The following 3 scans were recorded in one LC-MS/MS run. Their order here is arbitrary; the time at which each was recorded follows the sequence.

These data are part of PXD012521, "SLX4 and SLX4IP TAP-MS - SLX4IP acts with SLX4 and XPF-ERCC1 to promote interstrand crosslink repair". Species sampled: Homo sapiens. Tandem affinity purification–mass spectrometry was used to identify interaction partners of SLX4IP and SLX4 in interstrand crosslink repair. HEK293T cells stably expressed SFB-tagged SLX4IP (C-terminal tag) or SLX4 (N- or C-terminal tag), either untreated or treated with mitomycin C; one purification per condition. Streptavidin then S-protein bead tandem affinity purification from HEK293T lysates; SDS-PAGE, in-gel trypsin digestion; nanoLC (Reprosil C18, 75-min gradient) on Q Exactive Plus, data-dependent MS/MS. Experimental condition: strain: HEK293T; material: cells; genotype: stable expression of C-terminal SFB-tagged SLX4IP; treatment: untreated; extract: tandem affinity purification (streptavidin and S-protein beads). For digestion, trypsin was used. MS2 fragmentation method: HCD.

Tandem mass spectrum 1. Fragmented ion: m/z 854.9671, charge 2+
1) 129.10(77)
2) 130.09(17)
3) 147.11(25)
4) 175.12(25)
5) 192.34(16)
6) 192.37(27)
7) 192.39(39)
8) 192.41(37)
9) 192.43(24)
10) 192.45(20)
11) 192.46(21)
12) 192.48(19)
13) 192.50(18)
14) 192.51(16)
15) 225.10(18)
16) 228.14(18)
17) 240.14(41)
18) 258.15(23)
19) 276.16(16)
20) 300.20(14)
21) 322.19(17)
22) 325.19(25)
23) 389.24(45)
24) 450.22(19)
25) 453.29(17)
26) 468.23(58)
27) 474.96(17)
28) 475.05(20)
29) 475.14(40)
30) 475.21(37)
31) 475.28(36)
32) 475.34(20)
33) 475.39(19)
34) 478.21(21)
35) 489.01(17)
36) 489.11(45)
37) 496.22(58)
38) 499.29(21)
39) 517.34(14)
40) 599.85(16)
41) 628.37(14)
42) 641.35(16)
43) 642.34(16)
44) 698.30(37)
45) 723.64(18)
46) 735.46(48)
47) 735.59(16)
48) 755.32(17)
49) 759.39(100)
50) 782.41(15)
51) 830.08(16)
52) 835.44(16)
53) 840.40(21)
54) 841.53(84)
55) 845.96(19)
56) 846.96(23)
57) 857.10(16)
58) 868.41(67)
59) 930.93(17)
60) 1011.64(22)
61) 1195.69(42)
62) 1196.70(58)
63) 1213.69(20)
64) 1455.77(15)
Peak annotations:
y1+ +K 147.11
y2+ +E 276.16
y3+ +L 389.24
y4+ +K 517.34
y7+ +PVQ 841.53
y9+ +GL 1011.64
y10+ +W[Oxidation] 1213.69
b5+ 496.22
b6+ +W[Oxidation] 698.30
b7+ +G 755.32
b8+ +L 868.41
y1-H2O+ 129.10
y1-NH3+ 130.09
y2-H2O+ 258.15
y5-NH3+ 628.37
y10-H2O+ 1195.69
b5-H2O+ 478.21
a5+ 468.23
prec-H2O++ 845.96
int PVQ 325.19
int PVQK 453.29
int QKLE 499.29
y10-H2O+ iso1 1196.70
Putative peptide: AAESHW[Oxidation]GLPVQKLEK
Reliability: probable, 90%
RT (min): 27.9

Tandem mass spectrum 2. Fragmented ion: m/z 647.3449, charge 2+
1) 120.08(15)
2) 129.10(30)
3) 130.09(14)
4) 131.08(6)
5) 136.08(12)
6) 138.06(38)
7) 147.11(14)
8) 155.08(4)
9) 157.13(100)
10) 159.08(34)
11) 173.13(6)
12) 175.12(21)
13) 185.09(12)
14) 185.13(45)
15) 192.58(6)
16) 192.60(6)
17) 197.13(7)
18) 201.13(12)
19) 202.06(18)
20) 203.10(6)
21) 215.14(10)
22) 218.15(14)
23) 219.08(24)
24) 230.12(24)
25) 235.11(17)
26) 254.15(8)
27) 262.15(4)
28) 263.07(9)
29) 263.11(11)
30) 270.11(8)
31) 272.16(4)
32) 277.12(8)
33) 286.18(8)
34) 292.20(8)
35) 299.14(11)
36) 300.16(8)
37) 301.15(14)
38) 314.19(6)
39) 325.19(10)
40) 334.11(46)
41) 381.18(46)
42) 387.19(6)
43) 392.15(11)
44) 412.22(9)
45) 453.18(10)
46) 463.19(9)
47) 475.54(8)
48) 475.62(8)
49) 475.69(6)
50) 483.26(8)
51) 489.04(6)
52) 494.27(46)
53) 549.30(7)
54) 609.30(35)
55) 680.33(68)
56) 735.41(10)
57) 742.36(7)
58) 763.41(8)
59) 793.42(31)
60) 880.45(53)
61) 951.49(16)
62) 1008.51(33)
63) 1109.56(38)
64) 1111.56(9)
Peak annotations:
y1+ +K 147.11
y2+ +A 218.15
y3+ +M[Dioxidation] 381.18
y4+ +I 494.27
y5+ +D 609.30
y6+ +A 680.33
y7+ +L 793.42
y8+ +S 880.45
y9+ +A 951.49
y10+ +G 1008.51
y11+ +T 1109.56
b2+ +AI 185.13
b3+ +T 286.18
y1-H2O+ 129.10
y1-NH3+ 130.09
y2-NH3+ 201.13
b4-H2O+ 325.19
b6-H2O+ 483.26
a2+ 157.13
int TG-CO 131.08
int TG 159.08
int IT-H2O 197.13
int IT 215.14
int TGA 230.12
int ITG-H2O 254.15
int ITG 272.16
int IM[Dioxidation] 277.12
int LAD 300.16
int SLAD 387.19
int DIM[Dioxidation] 392.15
int ADIM[Dioxidation] 463.19
Putative peptide: AITGASLADIM[Dioxidation]AK
Reliability: probable, 90%
RT (min): 40.3

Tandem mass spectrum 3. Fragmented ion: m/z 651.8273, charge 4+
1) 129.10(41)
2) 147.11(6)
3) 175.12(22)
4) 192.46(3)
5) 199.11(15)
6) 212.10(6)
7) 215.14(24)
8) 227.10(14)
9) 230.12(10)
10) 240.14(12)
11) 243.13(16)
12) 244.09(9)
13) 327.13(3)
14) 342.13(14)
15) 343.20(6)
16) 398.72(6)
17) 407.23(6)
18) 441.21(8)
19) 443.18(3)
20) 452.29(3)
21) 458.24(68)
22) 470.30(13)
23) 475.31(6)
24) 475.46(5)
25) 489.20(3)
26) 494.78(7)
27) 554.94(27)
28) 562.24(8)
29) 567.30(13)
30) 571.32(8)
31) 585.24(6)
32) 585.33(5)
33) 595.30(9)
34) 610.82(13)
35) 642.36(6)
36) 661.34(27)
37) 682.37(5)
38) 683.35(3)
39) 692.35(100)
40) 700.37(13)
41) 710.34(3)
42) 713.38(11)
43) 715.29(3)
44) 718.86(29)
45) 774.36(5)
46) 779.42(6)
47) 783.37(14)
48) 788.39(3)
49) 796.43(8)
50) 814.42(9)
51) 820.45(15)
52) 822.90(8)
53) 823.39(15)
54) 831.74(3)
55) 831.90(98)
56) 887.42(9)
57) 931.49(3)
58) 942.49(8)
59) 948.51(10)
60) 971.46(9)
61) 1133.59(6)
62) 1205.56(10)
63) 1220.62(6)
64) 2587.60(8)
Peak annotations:
y1+ +R 175.12
y4+ +PGE 458.24
y5+ +H 595.30
y6+ +P 692.35
y7+ +K 820.45
y8+ +Q 948.51
y10+ +GQ 1133.59
y10++ 567.30
y11+ +S 1220.62
y11++ 610.82
y12++ +T 661.34
y13++ +D 718.86
y14++ +E 783.37
y15++ +P 831.90
y15+++ 554.94
b2+ +LE 243.13
b4+ +KV 470.30
b5+ +N[Deamidated] 585.33
b6+ +Q 713.38
b8+ +TQ 942.49
y4-NH3+ 441.21
y8-NH3+ 931.49
y13-NH3++ 710.34
y14-H2O++ 774.36
y15-H2O++ 822.90
y15-NH3++ 823.39
y16-NH3++ 887.42
b4-H2O+ 452.29
b7-H2O+ 796.43
b7-H2O++ 398.72
a2+ 215.14
int PE-CO 199.11
int QT-H2O 212.10
int PE 227.10
int QT 230.12
int N[Deamidated]Q 244.09
int PED 342.13
int KVN[Deamidated] 343.20
int PEDT 443.18
Putative peptide: LEKVN[Deamidated]QTQPEDTSGQQKPHPGER
Reliability: secure, 99%
RT (min): 12.0